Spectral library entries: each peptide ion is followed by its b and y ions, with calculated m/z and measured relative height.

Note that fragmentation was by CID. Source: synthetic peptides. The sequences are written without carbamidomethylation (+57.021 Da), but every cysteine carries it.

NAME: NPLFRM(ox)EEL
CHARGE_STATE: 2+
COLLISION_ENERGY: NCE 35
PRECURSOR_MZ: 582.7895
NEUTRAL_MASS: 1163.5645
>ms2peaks
add_peak(517.242, 100.00) (b8 2+)
add_peak(525.768, 59.03) (y8 2+)
add_peak(840.392, 38.26) (y6)
add_peak(693.324, 19.56) (y5)
add_peak(325.187, 15.58) (b3)
add_peak(477.242, 13.95) (y7 2+)
add_peak(904.435, 11.08) (b7)
add_peak(953.476, 8.29) (y7)
add_peak(452.721, 7.01) (b7 2+)
add_peak(212.103, 6.85) (b2)
add_peak(1033.477, 6.11) (b8)
add_peak(472.255, 5.87) (b4)
add_peak(628.357, 4.32) (b5)
add_peak(775.392, 3.38) (b6)
add_peak(537.222, 3.19) (y4)
add_peak(261.145, 1.77) (y2)
add_peak(388.200, 1.60) (b6 2+)
add_peak(420.700, 1.18) (y6 2+)
add_peak(390.187, 0.75) (y3)
add_peak(1050.529, 0.49) (y8)
add_peak(347.165, 0.24) (y5 2+)

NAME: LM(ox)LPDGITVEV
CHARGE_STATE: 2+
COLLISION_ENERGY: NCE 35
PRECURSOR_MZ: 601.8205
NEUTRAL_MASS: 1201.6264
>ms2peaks
add_peak(756.396, 100.00) (b7)
add_peak(447.245, 64.72) (y4)
add_peak(956.512, 41.21) (b9)
add_peak(829.430, 27.00) (y8)
add_peak(374.211, 24.83) (b3)
add_peak(247.129, 18.14) (y2)
add_peak(857.444, 11.94) (b8)
add_peak(471.264, 11.84) (b4)
add_peak(586.291, 9.55) (b5)
add_peak(261.127, 9.03) (b2)
add_peak(1085.555, 8.39) (b10)
add_peak(346.197, 2.88) (y3)
add_peak(560.329, 2.75) (y5)
add_peak(617.350, 2.54) (y6)
add_peak(643.312, 2.25) (b6)
add_peak(942.514, 0.52) (y9)

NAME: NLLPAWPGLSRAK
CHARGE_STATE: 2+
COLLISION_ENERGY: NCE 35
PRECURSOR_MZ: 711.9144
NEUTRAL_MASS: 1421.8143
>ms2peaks
add_peak(1082.611, 100.00) (y10)
add_peak(541.809, 46.36) (y10 2+)
add_peak(728.441, 40.16) (y7)
add_peak(695.388, 26.07) (b6)
add_peak(341.218, 22.29) (b3)
add_peak(598.351, 20.18) (y11 2+)
add_peak(914.521, 8.56) (y8)
add_peak(457.764, 5.66) (y8 2+)
add_peak(228.134, 5.28) (b2)
add_peak(1049.578, 3.55) (b10)
add_peak(1195.695, 3.52) (y11)
add_peak(461.283, 3.41) (y4)
add_peak(631.389, 3.27) (y6)
add_peak(985.558, 3.22) (y9)
add_peak(654.893, 3.18) (y12 2+)
add_peak(1276.716, 3.12) (b12)
add_peak(962.546, 2.97) (b9)
add_peak(574.367, 2.42) (y5)
add_peak(509.308, 2.30) (b5)
add_peak(316.198, 2.10) (y6 2+)
add_peak(849.462, 1.75) (b8)
add_peak(374.251, 1.51) (y3)
add_peak(603.343, 1.27) (b11 2+)
add_peak(493.283, 1.15) (y9 2+)
add_peak(438.271, 0.91) (b4)
add_peak(792.440, 0.86) (b7)
add_peak(1205.679, 0.31) (b11)
add_peak(218.150, 0.22) (y2)

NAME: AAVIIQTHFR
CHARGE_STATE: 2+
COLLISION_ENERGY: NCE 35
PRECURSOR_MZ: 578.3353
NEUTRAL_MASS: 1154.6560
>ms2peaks
add_peak(560.294, 100.00) (y4)
add_peak(801.437, 97.80) (y6)
add_peak(688.353, 76.61) (y5)
add_peak(507.298, 47.05) (y8 2+)
add_peak(457.764, 38.21) (y7 2+)
add_peak(914.521, 34.64) (y7)
add_peak(242.150, 33.25) (b3)
add_peak(355.234, 31.42) (b4)
add_peak(322.187, 22.72) (y2)
add_peak(459.246, 22.33) (y3)
add_peak(542.817, 18.79) (y9 2+)
add_peak(468.318, 18.62) (b5)
add_peak(981.552, 13.82) (b9)
add_peak(401.222, 13.09) (y6 2+)
add_peak(834.483, 12.40) (b8)
add_peak(697.424, 6.51) (b7)
add_peak(175.119, 6.36) (y1)
add_peak(1013.589, 4.80) (y8)
add_peak(491.279, 4.44) (b9 2+)
add_peak(417.745, 3.80) (b8 2+)
add_peak(596.377, 2.77) (b6)
add_peak(344.680, 2.16) (y5 2+)
add_peak(1084.626, 0.39) (y9)

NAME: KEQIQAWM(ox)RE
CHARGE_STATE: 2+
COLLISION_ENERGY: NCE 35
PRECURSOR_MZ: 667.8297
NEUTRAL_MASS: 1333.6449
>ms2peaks
add_peak(836.372, 100.00) (y6)
add_peak(637.276, 84.03) (y4)
add_peak(708.313, 80.66) (y5)
add_peak(627.346, 74.95) (b5)
add_peak(1077.515, 60.60) (y8)
add_peak(1206.557, 60.21) (y9)
add_peak(594.303, 59.52) (b9 2+)
add_peak(949.456, 52.05) (y7)
add_peak(499.287, 23.07) (b4)
add_peak(451.197, 21.04) (y3)
add_peak(603.782, 19.92) (y9 2+)
add_peak(884.462, 18.20) (b7)
add_peak(698.383, 16.11) (b6)
add_peak(258.145, 15.48) (b2)
add_peak(304.162, 14.15) (y2)
add_peak(1031.498, 8.48) (b8)
add_peak(386.203, 7.27) (b3)
add_peak(516.253, 3.25) (b8 2+)
add_peak(539.261, 3.25) (y8 2+)
add_peak(418.690, 1.80) (y6 2+)
add_peak(475.232, 1.74) (y7 2+)
add_peak(1187.599, 1.27) (b9)
add_peak(314.177, 0.50) (b5 2+)

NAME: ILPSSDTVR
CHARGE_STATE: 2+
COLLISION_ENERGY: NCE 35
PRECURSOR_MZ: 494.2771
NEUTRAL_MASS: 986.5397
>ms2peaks
add_peak(381.193, 100.00) (y7 2+)
add_peak(761.379, 43.09) (y7)
add_peak(227.175, 13.20) (b2)
add_peak(437.735, 1.03) (y8 2+)
add_peak(664.326, 0.70) (y6)
add_peak(175.119, 0.58) (y1)
add_peak(577.294, 0.42) (y5)
add_peak(375.235, 0.33) (y3)
add_peak(613.319, 0.26) (b6)
add_peak(813.435, 0.26) (b8)
add_peak(411.260, 0.26) (b4)
add_peak(490.262, 0.21) (y4)
add_peak(874.463, 0.13) (y8)
add_peak(324.228, 0.11) (b3)
add_peak(274.187, 0.08) (y2)
add_peak(289.151, 0.07) (y5 2+)
add_peak(714.367, 0.06) (b7)
add_peak(498.292, 0.04) (b5)

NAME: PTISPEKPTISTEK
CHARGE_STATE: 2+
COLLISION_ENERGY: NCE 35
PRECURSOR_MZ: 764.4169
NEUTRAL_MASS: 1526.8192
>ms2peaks
add_peak(1129.610, 100.00) (y10)
add_peak(1216.642, 40.45) (y11)
add_peak(775.420, 34.45) (y7)
add_peak(608.825, 32.59) (y11 2+)
add_peak(903.515, 28.69) (y8)
add_peak(665.367, 26.73) (y12 2+)
add_peak(464.235, 22.92) (y4)
add_peak(565.309, 20.94) (y10 2+)
add_peak(753.414, 17.69) (b7)
add_peak(399.224, 17.08) (b4)
add_peak(1064.599, 16.41) (b10)
add_peak(625.319, 14.09) (b6)
add_peak(715.891, 13.68) (y13 2+)
add_peak(691.364, 12.95) (b13 2+)
add_peak(1381.721, 10.53) (b13)
add_peak(1329.726, 9.35) (y12)
add_peak(377.203, 6.52) (y3)
add_peak(377.211, 6.52) (b7 2+)
add_peak(1032.557, 6.05) (y9)
add_peak(1151.631, 5.47) (b11)
add_peak(577.319, 4.87) (y5)
add_peak(312.192, 4.81) (b3)
add_peak(576.319, 4.00) (b11 2+)
add_peak(1252.678, 3.98) (b12)
add_peak(276.155, 3.62) (y2)
add_peak(951.515, 3.45) (b9)
add_peak(516.782, 2.80) (y9 2+)
add_peak(678.367, 2.71) (y6)
add_peak(452.261, 2.41) (y8 2+)
add_peak(496.277, 2.18) (b5)
add_peak(1430.774, 1.60) (y13)
add_peak(388.213, 1.09) (y7 2+)
add_peak(850.467, 0.43) (b8)

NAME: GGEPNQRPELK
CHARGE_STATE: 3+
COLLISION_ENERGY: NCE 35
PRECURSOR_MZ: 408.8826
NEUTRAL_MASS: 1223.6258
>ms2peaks
add_peak(491.277, 100.00) (y8 2+)
add_peak(555.799, 21.70) (y9 2+)
add_peak(244.093, 8.33) (b3)
add_peak(483.225, 4.84) (b9 2+)
add_peak(260.197, 3.81) (y2)
add_peak(486.292, 2.21) (y4)
add_peak(442.751, 1.91) (y7 2+)
add_peak(321.700, 1.63) (y5 2+)
add_peak(370.178, 1.55) (b7 2+)
add_peak(385.730, 1.17) (y6 2+)
add_peak(584.309, 0.50) (y10 2+)
add_peak(539.767, 0.44) (b10 2+)
add_peak(243.650, 0.38) (y4 2+)
add_peak(147.113, 0.31) (y1)
add_peak(455.188, 0.30) (b5)
add_peak(583.247, 0.25) (b6)
add_peak(389.239, 0.24) (y3)
add_peak(341.146, 0.24) (b4)
add_peak(418.704, 0.20) (b8 2+)
add_peak(115.050, 0.10) (b2)
add_peak(739.348, 0.09) (b7)
add_peak(642.393, 0.07) (y5)
add_peak(836.401, 0.07) (b8)
add_peak(195.123, 0.03) (y3 2+)
add_peak(965.444, 0.01) (b9)

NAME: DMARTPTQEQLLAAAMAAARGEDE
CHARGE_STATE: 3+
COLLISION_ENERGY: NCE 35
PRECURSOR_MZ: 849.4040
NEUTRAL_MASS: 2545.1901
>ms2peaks
add_peak(1049.530, 100.00) (b20 2+)
add_peak(1142.562, 52.98) (b22 2+)
add_peak(971.480, 19.26) (b19 2+)
add_peak(935.961, 17.97) (b18 2+)
add_peak(900.443, 14.01) (b17 2+)
add_peak(1200.076, 13.61) (b23 2+)
add_peak(605.253, 12.44) (y5)
add_peak(799.404, 11.36) (b15 2+)
add_peak(676.290, 11.03) (y6)
add_peak(449.151, 9.94) (y4)
add_peak(747.327, 9.77) (y7)
add_peak(818.364, 7.54) (y8)
add_peak(901.420, 6.45) (b8)
add_peak(864.924, 5.88) (b16 2+)
add_peak(263.087, 5.62) (y2)
add_peak(763.885, 4.39) (b14 2+)
add_peak(949.404, 4.09) (y9)
add_peak(1078.041, 3.41) (b21 2+)
add_peak(728.367, 3.02) (b13 2+)
add_peak(758.875, 2.69) (y15 2+)
add_peak(937.949, 2.57) (y18 2+)
add_peak(1020.441, 2.44) (y10)
add_peak(692.848, 1.91) (b12 2+)
add_peak(823.396, 1.90) (y16 2+)
add_peak(636.306, 1.81) (b11 2+)
add_peak(773.361, 1.41) (b7)
add_peak(694.846, 1.33) (y14 2+)
add_peak(1091.479, 1.25) (y11)
add_peak(1162.516, 0.95) (y12)
add_peak(672.313, 0.94) (b6)
add_peak(1150.569, 0.89) (y22 2+)
add_peak(1030.462, 0.83) (b9)
add_peak(887.425, 0.83) (y17 2+)
add_peak(1037.000, 0.77) (y20 2+)
add_peak(575.261, 0.75) (b5)
add_peak(638.304, 0.73) (y13 2+)
add_peak(1275.600, 0.68) (y13)
add_peak(986.476, 0.67) (y19 2+)
add_peak(392.130, 0.67) (y3)
add_peak(1158.521, 0.62) (b10)
add_peak(546.243, 0.53) (y11 2+)
add_peak(1455.726, 0.52) (b13)
add_peak(374.167, 0.52) (y7 2+)
add_peak(451.213, 0.40) (b8 2+)
add_peak(475.206, 0.38) (y9 2+)
add_peak(1388.684, 0.37) (y14)
add_peak(474.213, 0.33) (b4)
add_peak(1216.089, 0.32) (y23 2+)
add_peak(1271.605, 0.31) (b11)
add_peak(1384.689, 0.24) (b12)
add_peak(303.130, 0.17) (y5 2+)
add_peak(318.112, 0.07) (b3)
add_peak(247.075, 0.07) (b2)
add_peak(1526.763, 0.06) (b14)
add_peak(1516.742, 0.04) (y15)
add_peak(1597.800, 0.03) (b15)